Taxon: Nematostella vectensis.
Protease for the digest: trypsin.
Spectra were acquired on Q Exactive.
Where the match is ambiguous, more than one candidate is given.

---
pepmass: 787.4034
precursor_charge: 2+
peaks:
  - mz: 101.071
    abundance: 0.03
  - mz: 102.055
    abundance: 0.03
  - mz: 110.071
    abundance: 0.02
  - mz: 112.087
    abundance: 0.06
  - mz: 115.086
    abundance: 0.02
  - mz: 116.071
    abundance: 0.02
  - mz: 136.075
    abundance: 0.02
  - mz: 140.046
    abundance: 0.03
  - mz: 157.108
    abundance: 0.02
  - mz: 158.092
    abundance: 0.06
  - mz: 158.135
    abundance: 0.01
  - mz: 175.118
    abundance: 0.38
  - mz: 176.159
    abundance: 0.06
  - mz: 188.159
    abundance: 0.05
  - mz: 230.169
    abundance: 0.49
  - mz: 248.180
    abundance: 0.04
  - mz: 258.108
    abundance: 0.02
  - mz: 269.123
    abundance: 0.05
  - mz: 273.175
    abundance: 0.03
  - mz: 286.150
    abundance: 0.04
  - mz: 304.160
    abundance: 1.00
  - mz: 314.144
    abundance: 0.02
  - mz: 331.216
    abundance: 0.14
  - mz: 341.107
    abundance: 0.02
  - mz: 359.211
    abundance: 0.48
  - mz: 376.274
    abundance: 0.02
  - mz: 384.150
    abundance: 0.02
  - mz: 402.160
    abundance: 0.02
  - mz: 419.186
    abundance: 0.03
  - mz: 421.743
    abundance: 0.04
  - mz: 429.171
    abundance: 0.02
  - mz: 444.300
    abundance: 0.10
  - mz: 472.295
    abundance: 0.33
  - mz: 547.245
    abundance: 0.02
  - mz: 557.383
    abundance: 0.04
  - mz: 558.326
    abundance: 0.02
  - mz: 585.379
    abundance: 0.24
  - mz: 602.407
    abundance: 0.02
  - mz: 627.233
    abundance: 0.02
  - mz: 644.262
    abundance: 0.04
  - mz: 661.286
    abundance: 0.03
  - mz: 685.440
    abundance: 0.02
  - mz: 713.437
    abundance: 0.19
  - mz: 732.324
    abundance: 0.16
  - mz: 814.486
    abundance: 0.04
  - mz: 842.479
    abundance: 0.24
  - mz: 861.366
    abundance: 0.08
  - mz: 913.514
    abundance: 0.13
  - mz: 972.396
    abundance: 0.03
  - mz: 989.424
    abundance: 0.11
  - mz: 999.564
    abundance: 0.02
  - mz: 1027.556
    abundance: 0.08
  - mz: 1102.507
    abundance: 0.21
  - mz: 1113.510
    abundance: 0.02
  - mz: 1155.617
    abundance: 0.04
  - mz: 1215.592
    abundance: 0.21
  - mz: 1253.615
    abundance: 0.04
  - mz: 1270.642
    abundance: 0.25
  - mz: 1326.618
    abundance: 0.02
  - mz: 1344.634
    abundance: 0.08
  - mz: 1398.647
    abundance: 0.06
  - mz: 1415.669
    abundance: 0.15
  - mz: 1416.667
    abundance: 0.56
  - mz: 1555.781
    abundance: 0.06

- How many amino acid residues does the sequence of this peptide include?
  Residue count: 11.

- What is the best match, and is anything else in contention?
  [TMT6plex]-EILQEANQDER
Assignment confidence: near certain

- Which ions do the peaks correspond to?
    175.118 y1 +R
  304.160 y2 +E
  419.186 y3 +D
  547.245 y4 +Q
  661.286 y5 +N
  732.324 y6 +A
  861.366 y7 +E
  989.424 y8 +Q
  1102.507 y9 +L
  1215.592 y10 +I
  359.211 b1 +[TMT6plex]-E
  472.295 b2 +I
  585.379 b3 +L
  713.437 b4 +Q
  842.479 b5 +E
  913.514 b6 +A
  1027.556 b7 +N
  1155.617 b8 +Q
  1270.642 b9 +D
  157.108 y1-H2O
  158.092 y1-NH3
  286.150 y2-H2O
  402.160 y3-NH3
  644.262 y5-NH3
  972.396 y8-NH3
  1253.615 b9-NH3
  331.216 a1
  444.300 a2
  557.383 a3
  685.440 a4
  814.486 a5
  999.564 a7
  258.108 QE internal
  314.144 ANQ internal
  429.171 ANQD internal
  101.071 Q immonium
  102.055 E immonium
  112.087 R-NH3 immonium
  230.169 intact tag